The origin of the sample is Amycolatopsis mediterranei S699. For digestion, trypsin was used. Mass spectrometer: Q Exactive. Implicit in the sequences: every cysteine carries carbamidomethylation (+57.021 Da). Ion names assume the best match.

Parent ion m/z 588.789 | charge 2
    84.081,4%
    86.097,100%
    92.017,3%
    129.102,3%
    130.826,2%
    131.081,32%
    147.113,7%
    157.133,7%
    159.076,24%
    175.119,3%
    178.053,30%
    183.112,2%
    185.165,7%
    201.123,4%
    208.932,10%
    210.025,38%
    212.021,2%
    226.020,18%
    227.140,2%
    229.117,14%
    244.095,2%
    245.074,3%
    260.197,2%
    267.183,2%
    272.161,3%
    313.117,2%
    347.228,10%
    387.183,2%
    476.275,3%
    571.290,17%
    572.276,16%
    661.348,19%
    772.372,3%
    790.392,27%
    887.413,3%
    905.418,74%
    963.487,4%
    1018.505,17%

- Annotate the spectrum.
  y1 +K (147.113); y2 +L (260.197); y3 +S (347.228); y4 +E (476.275); y6 +AN (661.348); y7 +E (790.392); y8 +D (905.418); y9 +I (1018.505); b2 +SA (159.076); b3 +I (272.161); b4 +D (387.183); y1-H2O (129.102); y8-H2O (887.413); a2 (131.081); int(SL-H2O) (183.112); int(SL) (201.123); int(ID) (229.117); int(NE) (244.095); imm(K-NH3) (84.081); imm(L/I) (86.097)

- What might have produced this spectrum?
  {"SAIDEANESLK": "99%"}